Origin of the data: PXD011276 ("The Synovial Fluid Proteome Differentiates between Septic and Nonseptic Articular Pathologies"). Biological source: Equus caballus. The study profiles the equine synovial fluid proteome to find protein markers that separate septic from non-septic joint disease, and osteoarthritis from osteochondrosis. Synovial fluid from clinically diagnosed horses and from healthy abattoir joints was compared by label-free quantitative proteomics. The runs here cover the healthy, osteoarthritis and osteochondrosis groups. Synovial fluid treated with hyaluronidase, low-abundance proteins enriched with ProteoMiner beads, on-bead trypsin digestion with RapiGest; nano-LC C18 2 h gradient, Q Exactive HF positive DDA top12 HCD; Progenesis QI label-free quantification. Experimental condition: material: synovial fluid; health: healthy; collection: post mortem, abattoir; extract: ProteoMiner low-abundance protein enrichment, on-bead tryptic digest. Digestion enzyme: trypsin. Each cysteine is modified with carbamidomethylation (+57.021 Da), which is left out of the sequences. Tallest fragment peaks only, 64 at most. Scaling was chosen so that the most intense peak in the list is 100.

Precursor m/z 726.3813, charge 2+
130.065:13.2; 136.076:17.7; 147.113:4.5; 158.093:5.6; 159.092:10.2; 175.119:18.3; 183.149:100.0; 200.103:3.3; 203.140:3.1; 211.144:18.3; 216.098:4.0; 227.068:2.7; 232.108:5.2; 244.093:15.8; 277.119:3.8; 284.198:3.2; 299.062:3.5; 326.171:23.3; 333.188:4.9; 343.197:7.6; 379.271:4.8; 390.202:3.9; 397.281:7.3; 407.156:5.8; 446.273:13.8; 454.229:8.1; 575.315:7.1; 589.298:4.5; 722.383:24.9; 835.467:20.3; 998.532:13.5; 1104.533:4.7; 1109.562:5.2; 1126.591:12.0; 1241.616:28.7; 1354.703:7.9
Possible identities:
1. PIDQYIFELSAR | 99%
Modifications: none
Monoisotopic mass: 1450.7456 Da
Mass error: +1.7 ppm
Intensity explained: 82%
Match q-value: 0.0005
From protein: Vitamin D-binding protein (GC, F6T0P6)
Observed mass: 1450.748 Da
Residues the ladder does not order: S10-A11
Matched peaks: 136.08: immonium Y, 158.09: y1-NH3+, 175.12: y1+, 183.15: a2+, 211.14: b2+, 216.10: internal DQ-CO, 244.09: internal DQ, 277.12: internal FE, 326.17: b3+, 333.19: y3+, 390.20: internal IFE, 407.16: internal DQY, 446.27: y4+, 454.23: b4+, 575.32: y5+, 722.38: y6+, 835.47: y7+, 998.53: y8+, 1109.56: y9-NH3+, 1126.59: y9+, 1241.62: y10+, 1354.70: y11+